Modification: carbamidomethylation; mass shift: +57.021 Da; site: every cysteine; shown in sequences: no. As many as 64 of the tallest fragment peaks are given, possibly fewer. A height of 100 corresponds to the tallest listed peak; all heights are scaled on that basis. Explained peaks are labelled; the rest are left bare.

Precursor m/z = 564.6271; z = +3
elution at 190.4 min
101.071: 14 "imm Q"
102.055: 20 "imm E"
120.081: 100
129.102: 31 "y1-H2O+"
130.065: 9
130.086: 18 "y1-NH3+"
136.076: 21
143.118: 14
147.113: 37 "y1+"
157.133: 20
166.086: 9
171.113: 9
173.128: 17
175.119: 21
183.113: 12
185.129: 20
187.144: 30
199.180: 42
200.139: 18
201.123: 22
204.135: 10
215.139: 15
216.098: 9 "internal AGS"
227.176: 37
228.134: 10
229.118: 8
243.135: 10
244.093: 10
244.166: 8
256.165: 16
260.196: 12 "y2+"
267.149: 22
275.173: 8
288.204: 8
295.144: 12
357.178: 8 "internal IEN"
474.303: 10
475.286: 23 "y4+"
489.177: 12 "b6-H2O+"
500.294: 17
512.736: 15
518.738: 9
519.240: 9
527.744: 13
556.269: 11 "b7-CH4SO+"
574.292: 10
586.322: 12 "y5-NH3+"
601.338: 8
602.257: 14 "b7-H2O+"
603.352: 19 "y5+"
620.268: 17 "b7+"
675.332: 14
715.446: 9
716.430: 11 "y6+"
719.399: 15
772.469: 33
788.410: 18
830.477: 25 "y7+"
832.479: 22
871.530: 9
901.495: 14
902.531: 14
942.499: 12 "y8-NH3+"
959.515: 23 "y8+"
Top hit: M[Oxidation]GAGSSIIENLQSQLK
Confidence: high, 99%
Modifications: oxidation on M1; Formula: C70H122N20O26S; Theoretical neutral mass: 1690.8560 Da; Explained intensity: 30%; Bonds covered: 8 of 15; Source protein: TATA element modulatory factor (TMF1, P82094); Location: 979-994; Measured neutral mass: 1690.859 Da; Order not fixed by the main ion series: M1-I7, S13-Q14

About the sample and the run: The sample was sourced from Homo sapiens. Conditions of this sample: material: cell line; strain: IOSE7576. Cleavage enzyme: trypsin. Fragmentation technique: HCD.